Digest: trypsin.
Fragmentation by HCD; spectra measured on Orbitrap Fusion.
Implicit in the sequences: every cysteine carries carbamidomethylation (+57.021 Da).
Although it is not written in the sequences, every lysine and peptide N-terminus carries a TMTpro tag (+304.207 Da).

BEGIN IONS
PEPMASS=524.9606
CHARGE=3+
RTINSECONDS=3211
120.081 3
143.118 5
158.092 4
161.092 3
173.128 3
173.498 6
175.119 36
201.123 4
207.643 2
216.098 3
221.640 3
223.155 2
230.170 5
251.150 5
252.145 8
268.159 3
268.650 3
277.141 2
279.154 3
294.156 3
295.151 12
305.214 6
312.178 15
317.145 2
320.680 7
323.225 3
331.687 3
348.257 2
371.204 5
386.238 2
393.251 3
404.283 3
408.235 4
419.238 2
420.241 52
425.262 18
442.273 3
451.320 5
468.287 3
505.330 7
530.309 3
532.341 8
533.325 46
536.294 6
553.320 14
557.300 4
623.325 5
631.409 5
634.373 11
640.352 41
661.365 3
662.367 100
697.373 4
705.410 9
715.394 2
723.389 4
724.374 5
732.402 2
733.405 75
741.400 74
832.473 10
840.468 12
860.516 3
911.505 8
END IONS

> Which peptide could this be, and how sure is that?
DLEAVTSQLHR (firm)

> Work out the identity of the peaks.
662.367: b_3, 733.405: b_4, 741.400: y_6, 420.241: b_1, 533.325: b_2, 640.352: y_5, 175.119: y_1, 425.262: y_3, 312.178: y_2, 553.320: y_4, 840.468: y_7, 295.151: y_2-NH3, 634.373: a_3, 832.473: b_5, 705.410: a_4, 911.505: y_8, 320.680: y_5++, 505.330: a_2, 536.294: y_4-NH3, 305.214: intact tag, 371.204: y_6++, 724.374: y_6-NH3, 251.150: internal LH, 623.325: y_5-NH3, 158.092: y_1-NH3, 408.235: y_3-NH3, 201.123: internal VT, 723.389: y_6-H2O, 216.098: internal SQ, 268.650: y_4-NH3++, 173.128: internal VT-CO, 715.394: b_4-H2O, 223.155: internal LH-CO, 317.145: internal TSQ

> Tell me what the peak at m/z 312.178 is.
m/z 312.178 = y_2; the last 2 residues (HR), charge 1+.

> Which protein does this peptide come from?
Coiled-coil domain-containing protein 167 (Ccdc167, A0ABK0M027), residues 28 to 38.

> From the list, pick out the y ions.
y1, y2, y3, y4, y5, y6, y7 and y8.

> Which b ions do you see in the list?
b1, b2, b3, b4 and b5.